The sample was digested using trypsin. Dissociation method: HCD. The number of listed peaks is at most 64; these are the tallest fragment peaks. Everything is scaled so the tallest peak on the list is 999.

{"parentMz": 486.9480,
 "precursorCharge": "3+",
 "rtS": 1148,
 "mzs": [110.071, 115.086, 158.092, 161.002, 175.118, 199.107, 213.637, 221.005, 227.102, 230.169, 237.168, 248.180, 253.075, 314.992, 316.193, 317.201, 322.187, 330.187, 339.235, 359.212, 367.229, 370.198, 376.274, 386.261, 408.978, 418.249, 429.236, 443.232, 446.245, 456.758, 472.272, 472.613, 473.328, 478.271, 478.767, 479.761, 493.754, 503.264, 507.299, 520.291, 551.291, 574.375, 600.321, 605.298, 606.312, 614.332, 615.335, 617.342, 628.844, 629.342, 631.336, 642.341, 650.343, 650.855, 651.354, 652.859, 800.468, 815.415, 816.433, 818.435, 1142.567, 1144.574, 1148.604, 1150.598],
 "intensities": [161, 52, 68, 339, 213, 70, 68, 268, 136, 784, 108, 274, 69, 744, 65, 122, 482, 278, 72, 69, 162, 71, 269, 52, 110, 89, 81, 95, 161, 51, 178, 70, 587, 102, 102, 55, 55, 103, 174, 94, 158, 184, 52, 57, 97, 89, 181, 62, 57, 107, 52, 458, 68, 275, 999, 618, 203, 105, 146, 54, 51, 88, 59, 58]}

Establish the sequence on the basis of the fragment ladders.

The precursor m/z of 486.9480 at charge 3+ translates to a neutral mass of 1457.822 Da.

y series, C-terminal residue first, counted from water plus a proton (19.018):
y1 376.274: +357.256 = K(+229.16)
y2 473.328: +97.054 = P
y3 574.375: +101.047 = T
y5 800.468: +226.093 = a gap that could be E + P
Between the last y ion and the whole peptide (MH+): 658.36 = an open gap

b ions: N-terminus first, starting mass one proton (1.007):
b1 317.201: +316.194 = S with the terminal +229.16
b2 446.245: +129.044 = E
b3 503.264: +57.019 = G

The complement of y 800.468 lies 156.10 from b 503.264: R

Together the steps give (tmt)-SEGR(226.093 Da)TPK(tmt), with each open stretch written as its mass.

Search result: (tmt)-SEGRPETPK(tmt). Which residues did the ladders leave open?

226.093 Da is PE, whose residues add up to 226.095.
The peptide's calculated mass is 1457.824 Da.

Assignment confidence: 99%
Peak labels: 376.274: y1; 473.328: y2; 237.168: y2²⁺; 574.375: y3; 800.468: y5; 507.299: y7²⁺; 317.201: b1; 446.245: b2; 503.264: b3; 330.187: b4²⁺; 443.232: b6²⁺; 493.754: b7²⁺; 642.341: b4-NH3; 370.198: b5-NH3²⁺; 418.249: a2; 230.169: cleaved tag